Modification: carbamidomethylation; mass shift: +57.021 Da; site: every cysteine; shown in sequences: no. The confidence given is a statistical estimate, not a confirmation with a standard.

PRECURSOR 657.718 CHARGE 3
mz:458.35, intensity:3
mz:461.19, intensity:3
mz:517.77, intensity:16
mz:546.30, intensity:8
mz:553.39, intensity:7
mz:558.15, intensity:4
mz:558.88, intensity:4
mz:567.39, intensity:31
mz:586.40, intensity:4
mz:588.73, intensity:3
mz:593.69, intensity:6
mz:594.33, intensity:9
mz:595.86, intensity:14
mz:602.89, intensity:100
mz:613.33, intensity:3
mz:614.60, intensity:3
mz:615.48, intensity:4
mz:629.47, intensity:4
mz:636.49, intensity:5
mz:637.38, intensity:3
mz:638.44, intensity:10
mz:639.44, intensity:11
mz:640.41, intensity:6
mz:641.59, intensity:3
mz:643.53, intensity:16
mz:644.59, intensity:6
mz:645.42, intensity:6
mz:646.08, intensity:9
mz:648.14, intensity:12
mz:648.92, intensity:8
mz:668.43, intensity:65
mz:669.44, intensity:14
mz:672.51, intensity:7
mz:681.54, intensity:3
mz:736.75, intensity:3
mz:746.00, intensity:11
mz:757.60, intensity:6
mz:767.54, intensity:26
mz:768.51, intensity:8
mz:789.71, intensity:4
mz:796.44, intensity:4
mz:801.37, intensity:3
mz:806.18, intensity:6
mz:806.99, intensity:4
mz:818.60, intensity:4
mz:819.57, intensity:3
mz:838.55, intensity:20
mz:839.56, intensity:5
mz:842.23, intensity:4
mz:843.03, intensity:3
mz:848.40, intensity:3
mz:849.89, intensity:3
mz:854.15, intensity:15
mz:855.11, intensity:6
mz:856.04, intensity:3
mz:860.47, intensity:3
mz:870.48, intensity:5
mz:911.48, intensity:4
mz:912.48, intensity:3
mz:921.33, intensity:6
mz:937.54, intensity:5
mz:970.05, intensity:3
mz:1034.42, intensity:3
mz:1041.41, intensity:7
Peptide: QQHEADIVIVAVPLGILR - 99%
Share of listed intensity explained: 54% | Bond coverage: 5 of 17 | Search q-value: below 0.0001 | Precursor neutral mass: 1970.132 Da
Marked peaks: [(458.35, "y4"), (668.43, "y6"), (767.54, "y7"), (838.55, "y8"), (937.54, "y9"), (517.77, "b9^2"), (567.39, "b10^2"), (602.89, "b11^2"), (553.39, "y5-18"), (643.53, "b12-18^2"), (669.44, "y6 13C"), (768.51, "y7 13C"), (839.56, "y8 13C")]

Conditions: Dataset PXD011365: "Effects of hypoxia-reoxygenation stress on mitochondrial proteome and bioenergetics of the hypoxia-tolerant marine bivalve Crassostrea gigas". The sample was taken from Magallana gigas. The sample: material: gill mitochondria; extract: phosphoprotein-enriched mitochondrial proteins. The digesting enzyme was trypsin. MS2 resolution: low (0.5 m/z tolerance).